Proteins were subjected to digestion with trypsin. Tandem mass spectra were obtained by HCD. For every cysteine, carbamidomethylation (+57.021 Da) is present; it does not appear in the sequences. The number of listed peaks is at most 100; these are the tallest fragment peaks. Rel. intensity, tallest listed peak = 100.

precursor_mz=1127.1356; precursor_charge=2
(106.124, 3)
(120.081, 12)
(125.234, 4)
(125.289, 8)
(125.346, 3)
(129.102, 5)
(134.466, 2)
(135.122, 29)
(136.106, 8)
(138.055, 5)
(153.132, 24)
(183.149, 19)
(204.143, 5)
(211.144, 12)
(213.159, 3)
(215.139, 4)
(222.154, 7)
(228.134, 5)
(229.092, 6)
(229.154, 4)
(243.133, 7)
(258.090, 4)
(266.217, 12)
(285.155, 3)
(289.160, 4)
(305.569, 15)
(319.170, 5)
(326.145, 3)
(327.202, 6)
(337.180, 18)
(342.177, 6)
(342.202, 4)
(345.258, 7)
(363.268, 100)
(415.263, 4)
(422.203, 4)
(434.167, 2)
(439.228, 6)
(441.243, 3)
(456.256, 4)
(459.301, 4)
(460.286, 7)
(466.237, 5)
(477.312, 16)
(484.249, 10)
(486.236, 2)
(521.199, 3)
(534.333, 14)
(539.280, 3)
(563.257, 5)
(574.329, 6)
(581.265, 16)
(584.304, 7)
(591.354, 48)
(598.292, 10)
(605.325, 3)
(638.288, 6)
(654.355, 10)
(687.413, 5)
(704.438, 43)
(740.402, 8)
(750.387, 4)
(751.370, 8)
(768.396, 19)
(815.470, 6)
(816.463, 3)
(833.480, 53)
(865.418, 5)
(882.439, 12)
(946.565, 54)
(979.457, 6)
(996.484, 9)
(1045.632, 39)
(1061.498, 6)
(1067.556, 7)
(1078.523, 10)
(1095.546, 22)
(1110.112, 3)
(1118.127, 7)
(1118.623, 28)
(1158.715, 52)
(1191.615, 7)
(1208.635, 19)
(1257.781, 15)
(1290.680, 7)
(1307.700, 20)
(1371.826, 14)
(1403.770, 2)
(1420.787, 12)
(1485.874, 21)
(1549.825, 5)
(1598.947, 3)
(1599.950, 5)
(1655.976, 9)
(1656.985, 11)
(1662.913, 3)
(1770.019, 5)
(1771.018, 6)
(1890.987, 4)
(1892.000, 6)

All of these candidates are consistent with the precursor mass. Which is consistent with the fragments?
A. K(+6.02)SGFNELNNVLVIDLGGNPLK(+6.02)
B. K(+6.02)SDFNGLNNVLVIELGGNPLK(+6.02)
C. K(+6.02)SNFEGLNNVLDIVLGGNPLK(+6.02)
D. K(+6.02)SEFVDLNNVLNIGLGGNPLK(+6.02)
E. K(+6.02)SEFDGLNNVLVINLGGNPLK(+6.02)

Best fit: B
b and y ion matches: 11 for A, 32 for B, 12 for C, 11 for D and 11 for E.

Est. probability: 99%
Interpreted peaks:
- imm F, 120.08
- y1-H2O, 135.12
- y1-NH3, 136.11
- y1, 153.13
- int(PL-CO), 183.15
- b2-H2O, 204.14
- int(PL), 211.14
- int(VL), 213.16
- int(IE-CO), 215.14
- b2, 222.15
- int(LN), 228.13
- int(NN), 229.09
- int(IE), 243.13
- y2, 266.22
- int(NGL), 285.16
- b3-H2O, 319.17
- int(GGNP), 326.15
- int(NVL), 327.20
- b3, 337.18
- int(LNN), 342.18
- int(VIE), 342.20
- y3-H2O, 345.26
- y3, 363.27
- int(DFNG), 434.17
- int(LNNV), 441.24
- a4, 456.26
- y4-H2O, 459.30
- y4-NH3, 460.29
- b4-H2O, 466.24
- y4, 477.31
- b4, 484.25
- y5, 534.33
- y6-NH3, 574.33
- b5-NH3, 581.27
- y6, 591.35
- b5, 598.29
- b6-NH3, 638.29
- b12(2+), 654.36
- y7-NH3, 687.41
- y7, 704.44
- a7, 740.40
- b7-H2O, 750.39
- b7-NH3, 751.37
- b7, 768.40
- y8-H2O, 815.47
- y8, 833.48
- b8-NH3, 865.42
- b8, 882.44
- y9, 946.57
- b9-NH3, 979.46
- b9, 996.48
- y10, 1045.63
- a10, 1067.56
- b10-NH3, 1078.52
- b10, 1095.55
- prec-H2O(2+), 1118.13
- prec-NH3(2+), 1118.62
- y11, 1158.72
- b11-NH3, 1191.62
- b11, 1208.64
- y12, 1257.78
- b12-NH3, 1290.68
- b12, 1307.70
- y13, 1371.83
- b13-NH3, 1403.77
- b13, 1420.79
- y14, 1485.87
- b14, 1549.83
- y15, 1598.95
- y15+i, 1599.95
- y16, 1655.98
- y16+i, 1656.99
- b15, 1662.91
- y17, 1770.02
- y17+i, 1771.02
- b18, 1890.99
- b18+i, 1892.00